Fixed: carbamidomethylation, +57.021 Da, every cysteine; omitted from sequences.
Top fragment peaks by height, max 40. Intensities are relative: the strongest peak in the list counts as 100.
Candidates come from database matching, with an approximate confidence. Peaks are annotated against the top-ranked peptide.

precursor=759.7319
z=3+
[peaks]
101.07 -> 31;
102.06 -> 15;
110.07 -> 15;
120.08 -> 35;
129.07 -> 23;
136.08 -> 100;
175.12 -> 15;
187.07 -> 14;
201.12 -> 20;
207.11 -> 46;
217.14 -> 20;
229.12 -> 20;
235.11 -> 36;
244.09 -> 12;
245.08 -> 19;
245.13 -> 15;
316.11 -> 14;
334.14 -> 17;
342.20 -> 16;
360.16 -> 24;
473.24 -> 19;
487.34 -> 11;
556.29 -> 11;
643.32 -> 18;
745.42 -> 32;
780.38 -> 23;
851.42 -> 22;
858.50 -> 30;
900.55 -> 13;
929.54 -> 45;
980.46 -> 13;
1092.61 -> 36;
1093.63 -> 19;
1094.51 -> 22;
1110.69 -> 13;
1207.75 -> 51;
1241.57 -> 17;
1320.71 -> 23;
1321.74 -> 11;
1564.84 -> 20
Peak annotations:
y4: 487.34
y6 +EE: 745.42
y7 +I: 858.50
y8 +A: 929.54
y9 +Y: 1092.61
y11 +DI: 1320.71
y13 +ML: 1564.84
b2 +GA: 129.07
y2-NH3: 201.12
a2: 101.07
internal GGE: 244.09
internal DLI: 342.20
internal MLD: 360.16
internal DLIM: 473.24
imm E: 102.06
imm Y: 136.08
Putative peptide: GAGGEDLIMLDIYAIEELRAK, 90%
PTMs: none
Elemental formula: C100H165N25O33S
Precursor error: +0.7 ppm
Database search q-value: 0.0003
Measured neutral mass: 2276.174 Da
Order taken from the database: G1-A2, G3-I8, M9-L10, D11-I12, L18-K21

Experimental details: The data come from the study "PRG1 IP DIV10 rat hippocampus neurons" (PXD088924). Species sampled: Rattus norvegicus. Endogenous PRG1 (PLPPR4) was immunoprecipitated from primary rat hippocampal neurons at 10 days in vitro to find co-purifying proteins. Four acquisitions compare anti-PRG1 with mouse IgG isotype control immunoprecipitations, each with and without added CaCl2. Recorded for this sample: material: primary hippocampal neurons, immunoprecipitate; time: 10 days in vitro. Digested with trypsin. Mass spectrometer: Q Exactive HF-X. The peak lists were processed by MaxQuant, which moves fragments of known charge to their 1+ m/z.